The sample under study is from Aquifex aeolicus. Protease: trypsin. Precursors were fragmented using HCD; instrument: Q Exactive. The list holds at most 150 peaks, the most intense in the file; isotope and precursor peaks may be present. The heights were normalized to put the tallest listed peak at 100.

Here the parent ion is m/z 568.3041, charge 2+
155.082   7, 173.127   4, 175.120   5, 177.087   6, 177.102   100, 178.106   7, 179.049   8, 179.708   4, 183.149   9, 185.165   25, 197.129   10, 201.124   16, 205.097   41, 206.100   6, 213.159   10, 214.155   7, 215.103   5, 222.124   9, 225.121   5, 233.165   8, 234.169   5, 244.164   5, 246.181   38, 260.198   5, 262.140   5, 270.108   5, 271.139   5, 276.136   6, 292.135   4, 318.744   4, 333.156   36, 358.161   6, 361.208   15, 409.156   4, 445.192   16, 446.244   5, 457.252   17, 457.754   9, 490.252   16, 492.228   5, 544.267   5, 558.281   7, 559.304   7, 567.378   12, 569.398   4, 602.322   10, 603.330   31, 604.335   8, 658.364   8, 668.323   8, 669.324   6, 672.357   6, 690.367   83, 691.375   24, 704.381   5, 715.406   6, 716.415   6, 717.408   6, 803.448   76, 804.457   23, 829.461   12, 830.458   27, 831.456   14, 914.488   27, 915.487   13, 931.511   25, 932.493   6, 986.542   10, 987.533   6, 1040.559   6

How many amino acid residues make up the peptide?
10 residues in total.

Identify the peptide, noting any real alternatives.
1. GFQLSLEDVK | 0.99

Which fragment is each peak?
mz,ion
177.102,a2+
690.367,y6+
803.448,y7+
205.097,b2+
246.181,y2+
333.156,b3+
603.330,y5+
914.488,y8-NH3+
931.511,y8+
691.375,y6+ isotope
804.457,y7+ isotope
457.252,y8-H2O++
490.252,y4+
445.192,internal SLED
201.124,internal LS
361.208,y3+
915.487,y8-NH3+ isotope
457.754,y8-H2O++ isotope
604.335,y5+ isotope
178.106,a2+ isotope
559.304,p-H2O++
358.161,internal LED
672.357,y6-H2O+
206.100,b2+ isotope
276.136,internal FQ
446.244,b4+
215.103,internal DV
173.127,internal LS-CO